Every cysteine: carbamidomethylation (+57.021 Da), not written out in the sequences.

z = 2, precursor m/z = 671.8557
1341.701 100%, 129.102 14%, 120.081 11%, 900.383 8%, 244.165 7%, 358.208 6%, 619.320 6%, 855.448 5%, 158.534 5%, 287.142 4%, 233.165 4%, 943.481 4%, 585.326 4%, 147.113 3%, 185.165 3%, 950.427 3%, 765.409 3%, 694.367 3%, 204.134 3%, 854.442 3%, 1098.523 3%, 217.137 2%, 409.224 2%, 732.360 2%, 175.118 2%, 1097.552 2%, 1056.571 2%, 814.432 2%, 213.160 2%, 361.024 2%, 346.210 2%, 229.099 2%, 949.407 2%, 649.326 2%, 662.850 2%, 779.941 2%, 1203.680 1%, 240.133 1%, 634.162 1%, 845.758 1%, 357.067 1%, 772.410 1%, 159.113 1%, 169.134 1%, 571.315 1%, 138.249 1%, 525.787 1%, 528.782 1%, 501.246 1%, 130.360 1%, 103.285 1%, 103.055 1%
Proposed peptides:
1. [Acetyl]-MLLEKDVNPGGK [probable, 90%]
PTMs: acetylation on the N-terminus; Intensity explained: 19%; Bond coverage: 8 of 11; Source protein: Serine/arginine repetitive matrix protein 2 (SRRM2, Q9UQ35); Precursor neutral mass: 1341.697 Da; Stretches of unproven order: K5-D6, V7-N8, P9-G10
Assigned peaks: {"y1": 147.11, "y2": 204.13, "y4": 358.21, "y6": 571.32, "y8": 814.43, "y9": 943.48, "y10": 1056.57, "y10++": 528.78, "y11++": 585.33, "b2": 287.14, "y1-H2O": 129.10, "b7-NH3": 854.44, "parent-H2O++": 662.85}

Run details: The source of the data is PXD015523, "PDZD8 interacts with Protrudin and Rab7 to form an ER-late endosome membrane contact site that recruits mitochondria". In terms of species, the sample is from Homo sapiens. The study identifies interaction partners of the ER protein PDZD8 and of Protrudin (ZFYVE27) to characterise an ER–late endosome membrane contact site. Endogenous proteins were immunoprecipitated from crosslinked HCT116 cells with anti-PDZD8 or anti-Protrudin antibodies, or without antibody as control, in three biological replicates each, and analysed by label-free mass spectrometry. Sample details: strain: HCT116; material: cells; treatment: DSP crosslinking; extract: immunoprecipitation, on-bead tryptic digest. Digest: trypsin. Which instrument? Q Exactive Plus. Note that fragments of known charge are reported as if singly charged.